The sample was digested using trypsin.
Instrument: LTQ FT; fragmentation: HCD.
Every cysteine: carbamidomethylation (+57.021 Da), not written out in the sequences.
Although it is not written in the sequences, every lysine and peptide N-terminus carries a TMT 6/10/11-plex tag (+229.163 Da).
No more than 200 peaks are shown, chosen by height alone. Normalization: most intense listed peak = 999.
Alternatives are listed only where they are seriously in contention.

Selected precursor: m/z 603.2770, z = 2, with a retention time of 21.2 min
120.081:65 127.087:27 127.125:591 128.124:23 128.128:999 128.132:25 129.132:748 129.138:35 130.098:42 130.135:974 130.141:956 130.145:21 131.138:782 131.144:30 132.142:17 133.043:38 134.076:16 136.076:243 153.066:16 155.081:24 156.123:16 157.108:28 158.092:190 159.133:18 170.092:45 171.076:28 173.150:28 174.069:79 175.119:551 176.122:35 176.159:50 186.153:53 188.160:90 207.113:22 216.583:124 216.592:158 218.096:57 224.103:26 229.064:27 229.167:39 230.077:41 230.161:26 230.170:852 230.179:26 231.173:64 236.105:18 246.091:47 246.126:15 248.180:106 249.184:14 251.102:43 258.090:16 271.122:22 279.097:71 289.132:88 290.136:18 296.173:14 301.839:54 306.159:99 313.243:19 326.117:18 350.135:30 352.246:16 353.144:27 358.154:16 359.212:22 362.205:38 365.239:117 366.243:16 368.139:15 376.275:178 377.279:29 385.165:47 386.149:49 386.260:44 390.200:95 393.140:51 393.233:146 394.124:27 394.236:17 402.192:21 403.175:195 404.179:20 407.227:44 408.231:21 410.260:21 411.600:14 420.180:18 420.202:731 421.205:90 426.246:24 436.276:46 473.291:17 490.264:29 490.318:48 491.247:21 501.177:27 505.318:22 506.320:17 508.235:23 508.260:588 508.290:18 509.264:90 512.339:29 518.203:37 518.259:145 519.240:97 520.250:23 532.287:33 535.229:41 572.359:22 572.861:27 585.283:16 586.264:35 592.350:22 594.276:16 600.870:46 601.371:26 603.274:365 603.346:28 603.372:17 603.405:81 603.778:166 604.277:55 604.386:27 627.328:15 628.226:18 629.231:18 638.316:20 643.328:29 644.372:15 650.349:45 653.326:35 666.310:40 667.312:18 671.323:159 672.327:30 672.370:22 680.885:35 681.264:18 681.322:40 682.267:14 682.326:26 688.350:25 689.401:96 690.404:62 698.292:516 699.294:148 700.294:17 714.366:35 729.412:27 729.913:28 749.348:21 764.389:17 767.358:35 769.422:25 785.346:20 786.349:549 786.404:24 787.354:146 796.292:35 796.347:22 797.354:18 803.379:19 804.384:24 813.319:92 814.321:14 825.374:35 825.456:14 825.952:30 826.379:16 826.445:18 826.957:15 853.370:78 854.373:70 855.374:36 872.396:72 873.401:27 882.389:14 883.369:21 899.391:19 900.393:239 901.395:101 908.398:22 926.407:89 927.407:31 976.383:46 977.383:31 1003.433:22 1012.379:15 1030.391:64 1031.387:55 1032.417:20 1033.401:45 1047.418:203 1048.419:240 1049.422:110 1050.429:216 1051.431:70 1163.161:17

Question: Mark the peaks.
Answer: y1 +R (175.12) | y2 +M (306.16) | y3 +N (420.20) | y4 +D (535.23) | y5 +Y (698.29) | y6 +D (813.32) | b1 +Y (393.23) | b2 +D (508.26) | b3 +Y (671.32) | b4 +D (786.35) | b5 +N (900.39) | y1-18 (157.11) | y1-17 (158.09) | y2-17 (289.13) | y3-18 (402.19) | y3-17 (403.18) | y4-17 (518.20) | y5-17 (681.26) | y6-17 (796.29) | b5-18 (882.39) | b5-17 (883.37) | a1 (365.24) | a3 (643.33) | a5 (872.40) | precursor-18^2+ (594.28) | precursor^2+ (603.27) | internal NM-28 (218.10) | internal DN (230.08) | internal NM (246.09) | internal DY-28 (251.10) | internal DY (279.10) | internal YDN (393.14) | internal DYD (394.12) | imm(Y) (136.08) | cleaved tag (230.17) | reporter (127.13) | reporter (128.12) | reporter (128.13) | reporter (128.13) | reporter (129.13) | reporter (129.14) | reporter (130.14) | reporter (130.14) | reporter (130.15) | reporter (131.14) | reporter (131.14) | reporter 13C (132.14) | y1 13C (176.12) | cleaved tag 13C (231.17) | y2-17 13C (290.14) | a1 13C (366.24) | b1 13C (394.24) | y3-17 13C (404.18) | y3 13C (421.21) | b2 13C (509.26) | b3 13C (672.33) | y5-17 13C (682.27) | y5 13C (699.29) | y5 13C2 (700.29) | b4 13C (787.35) | y6 13C (814.32) | a5 13C (873.40) | b5 13C (901.40)

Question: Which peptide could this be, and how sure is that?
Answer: YDYDNMR, 99%